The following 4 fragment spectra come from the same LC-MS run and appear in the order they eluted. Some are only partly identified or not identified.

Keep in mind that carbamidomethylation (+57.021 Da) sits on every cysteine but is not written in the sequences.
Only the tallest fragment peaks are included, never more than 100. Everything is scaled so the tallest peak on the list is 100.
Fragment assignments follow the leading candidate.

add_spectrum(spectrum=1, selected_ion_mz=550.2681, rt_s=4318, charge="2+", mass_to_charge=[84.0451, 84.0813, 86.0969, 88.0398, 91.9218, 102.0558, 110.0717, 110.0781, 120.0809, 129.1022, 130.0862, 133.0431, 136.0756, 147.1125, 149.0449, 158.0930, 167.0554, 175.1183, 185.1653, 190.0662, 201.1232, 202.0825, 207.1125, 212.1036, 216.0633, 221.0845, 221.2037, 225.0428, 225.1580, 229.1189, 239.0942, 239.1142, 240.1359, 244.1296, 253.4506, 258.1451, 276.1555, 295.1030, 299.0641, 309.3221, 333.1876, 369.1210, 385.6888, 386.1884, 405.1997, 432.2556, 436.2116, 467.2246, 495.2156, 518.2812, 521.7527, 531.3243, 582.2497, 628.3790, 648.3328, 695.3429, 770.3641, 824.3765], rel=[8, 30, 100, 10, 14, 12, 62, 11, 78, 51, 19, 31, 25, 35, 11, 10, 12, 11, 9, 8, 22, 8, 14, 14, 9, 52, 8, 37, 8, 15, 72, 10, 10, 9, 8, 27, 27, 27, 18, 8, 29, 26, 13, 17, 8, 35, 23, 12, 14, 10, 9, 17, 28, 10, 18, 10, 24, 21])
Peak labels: nothing assigned
Proposed peptide: unidentified

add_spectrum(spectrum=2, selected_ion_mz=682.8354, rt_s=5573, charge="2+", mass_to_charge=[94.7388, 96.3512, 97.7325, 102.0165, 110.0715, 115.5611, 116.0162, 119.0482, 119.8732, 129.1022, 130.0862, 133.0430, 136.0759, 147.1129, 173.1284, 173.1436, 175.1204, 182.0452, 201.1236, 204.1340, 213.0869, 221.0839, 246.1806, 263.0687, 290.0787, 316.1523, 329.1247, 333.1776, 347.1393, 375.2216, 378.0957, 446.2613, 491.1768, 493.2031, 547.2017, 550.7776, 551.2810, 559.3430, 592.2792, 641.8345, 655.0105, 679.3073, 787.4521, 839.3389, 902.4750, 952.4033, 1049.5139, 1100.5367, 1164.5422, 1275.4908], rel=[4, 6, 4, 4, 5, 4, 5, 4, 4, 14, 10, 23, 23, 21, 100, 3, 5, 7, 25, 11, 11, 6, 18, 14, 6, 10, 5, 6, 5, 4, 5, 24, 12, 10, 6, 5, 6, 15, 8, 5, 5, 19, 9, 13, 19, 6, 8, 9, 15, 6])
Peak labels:
| m/z | ion |
|---|---|
| 147.1129 | y1 |
| 246.1806 | y2 |
| 375.2216 | y3 |
| 446.2613 | y4 |
| 559.3430 | y5 |
| 787.4521 | y7 |
| 902.4750 | y8 |
| 1049.5139 | y9 |
| 1164.5422 | y10 |
| 201.1236 | b2 |
| 316.1523 | b3 |
| 129.1022 | y1-H2O |
| 130.0862 | y1-NH3 |
| 1100.5367 | y10-CH4SO |
| 173.1284 | a2 |
| 263.0687 | int DM(ox) |
| 378.0957 | int DM(ox)D |
| 491.1768 | int LDM(ox)D |
Proposed peptide: SLDM(ox)DS(fo)IIAEVK
Probability: 0.90
Mods: oxidation on M4 and formylation on S6
Formula: C57H97N13O23S
Precursor error: +1.6 ppm

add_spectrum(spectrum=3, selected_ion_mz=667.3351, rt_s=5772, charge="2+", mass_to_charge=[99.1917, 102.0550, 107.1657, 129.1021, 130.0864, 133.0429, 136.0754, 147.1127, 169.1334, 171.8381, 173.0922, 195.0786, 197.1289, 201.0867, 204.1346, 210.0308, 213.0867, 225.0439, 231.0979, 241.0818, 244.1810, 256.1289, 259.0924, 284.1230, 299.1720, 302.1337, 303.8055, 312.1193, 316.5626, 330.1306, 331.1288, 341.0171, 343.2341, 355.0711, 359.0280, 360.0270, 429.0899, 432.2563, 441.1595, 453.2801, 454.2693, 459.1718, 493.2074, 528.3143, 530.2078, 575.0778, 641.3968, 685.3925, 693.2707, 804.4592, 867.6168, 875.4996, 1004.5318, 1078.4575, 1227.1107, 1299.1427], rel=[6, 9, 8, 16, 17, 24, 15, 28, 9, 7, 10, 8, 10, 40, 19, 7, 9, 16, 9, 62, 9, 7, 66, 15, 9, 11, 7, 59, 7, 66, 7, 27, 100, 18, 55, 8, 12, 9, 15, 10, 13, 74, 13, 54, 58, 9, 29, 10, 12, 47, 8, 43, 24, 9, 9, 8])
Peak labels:
| m/z | ion |
|---|---|
| 147.1127 | y1 |
| 343.2341 | y3 |
| 528.3143 | y5 |
| 641.3968 | y6 |
| 804.4592 | y7 |
| 875.4996 | y8 |
| 1004.5318 | y9 |
| 259.0924 | b2 |
| 330.1306 | b3 |
| 459.1718 | b4 |
| 530.2078 | b5 |
| 693.2707 | b6 |
| 129.1021 | y1-H2O |
| 130.0864 | y1-NH3 |
| 453.2801 | y4-H2O |
| 454.2693 | y4-NH3 |
| 241.0818 | b2-H2O |
| 312.1193 | b3-H2O |
| 441.1595 | b4-H2O |
| 231.0979 | a2 |
| 302.1337 | a3 |
| 169.1334 | int PV-CO |
| 173.0922 | int TA |
| 197.1289 | int PV |
| 201.0867 | int AE |
| 299.1720 | int LGQ |
| 102.0550 | immonium E |
| 136.0754 | immonium Y |
Proposed peptide: (fo)-ETAEAYLGQPVK
Probability: 0.90
Mods: formylation on the N-terminus
Formula: C59H92N14O21
Precursor error: -0.4 ppm

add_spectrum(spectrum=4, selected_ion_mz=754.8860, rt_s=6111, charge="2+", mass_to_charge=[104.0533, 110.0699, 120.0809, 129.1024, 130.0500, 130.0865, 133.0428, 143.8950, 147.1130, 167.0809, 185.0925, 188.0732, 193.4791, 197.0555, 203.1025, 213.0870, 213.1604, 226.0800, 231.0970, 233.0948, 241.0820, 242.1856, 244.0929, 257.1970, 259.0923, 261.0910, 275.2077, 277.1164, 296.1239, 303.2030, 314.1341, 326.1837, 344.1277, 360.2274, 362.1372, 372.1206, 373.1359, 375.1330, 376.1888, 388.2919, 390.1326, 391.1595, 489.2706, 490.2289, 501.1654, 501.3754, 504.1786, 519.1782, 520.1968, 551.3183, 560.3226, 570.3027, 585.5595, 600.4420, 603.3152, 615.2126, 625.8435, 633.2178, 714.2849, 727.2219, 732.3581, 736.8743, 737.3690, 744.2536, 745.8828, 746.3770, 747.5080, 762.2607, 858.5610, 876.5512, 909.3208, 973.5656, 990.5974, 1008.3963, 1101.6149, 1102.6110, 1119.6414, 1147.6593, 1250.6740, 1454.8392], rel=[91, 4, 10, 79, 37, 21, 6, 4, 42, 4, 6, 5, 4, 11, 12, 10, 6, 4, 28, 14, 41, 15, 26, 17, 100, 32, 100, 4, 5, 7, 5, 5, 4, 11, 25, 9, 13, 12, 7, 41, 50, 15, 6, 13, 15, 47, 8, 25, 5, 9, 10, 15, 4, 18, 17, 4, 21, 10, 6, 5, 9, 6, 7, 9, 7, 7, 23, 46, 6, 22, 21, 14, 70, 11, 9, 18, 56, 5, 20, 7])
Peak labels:
| m/z | ion |
|---|---|
| 147.1130 | y1 |
| 275.2077 | y2 |
| 388.2919 | y3 |
| 501.3754 | y4 |
| 600.4420 | y5 |
| 747.5080 | y6 |
| 876.5512 | y7 |
| 990.5974 | y8 |
| 1119.6414 | y9 |
| 560.3226 | y9(2+) |
| 1250.6740 | y10 |
| 625.8435 | y10(2+) |
| 130.0500 | b1 |
| 259.0923 | b2 |
| 390.1326 | b3 |
| 519.1782 | b4 |
| 633.2178 | b5 |
| 762.2607 | b6 |
| 909.3208 | b7 |
| 1008.3963 | b8 |
| 129.1024 | y1-H2O |
| 130.0865 | y1-NH3 |
| 257.1970 | y2-H2O |
| 973.5656 | y8-NH3 |
| 1102.6110 | y9-NH3 |
| 551.3183 | y9-H2O(2+) |
| 241.0820 | b2-H2O |
| 372.1206 | b3-H2O |
| 501.1654 | b4-H2O |
| 615.2126 | b5-H2O |
| 744.2536 | b6-H2O |
| 231.0970 | a2 |
| 362.1372 | a3 |
| 745.8828 | p-H2O(2+) |
| 746.3770 | p-NH3(2+) |
| 213.1604 | int VL |
| 226.0800 | int EN-H2O |
| 233.0948 | int EM-CO |
| 242.1856 | int IK |
| 244.0929 | int EN |
| 261.0910 | int EM |
| 277.1164 | int EF |
| 360.2274 | int FVL |
| 373.1359 | int ENE |
| 375.1330 | int MEN |
| 376.1888 | int EFV |
| 391.1595 | int NEF |
| 489.2706 | int EFVL |
| 490.2289 | int NEFV |
| 504.1786 | int EMEN |
| 104.0533 | immonium M |
| 120.0809 | immonium F |
Proposed peptide: (fo)-TEMENEFVLIKK
Probability: 0.90
Mods: formylation on the N-terminus
Formula: C67H109N15O22S
Precursor error: -1.2 ppm

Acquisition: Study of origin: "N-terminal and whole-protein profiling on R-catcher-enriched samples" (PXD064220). Organism(s): Homo sapiens. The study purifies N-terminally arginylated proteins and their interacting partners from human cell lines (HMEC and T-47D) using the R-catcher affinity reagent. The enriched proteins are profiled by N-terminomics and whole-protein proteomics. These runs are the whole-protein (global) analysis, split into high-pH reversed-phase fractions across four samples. Sample details: material: cell line lysate, R-catcher-enriched proteins; treatment: R-catcher pull-down (N-terminal arginylation binder); extract: whole-protein tryptic digest, high-pH RPLC fractionated; fraction: high-pH fraction 04. enzyme=trypsin. The fragmentation method was HCD, and the measurements were made on Q Exactive.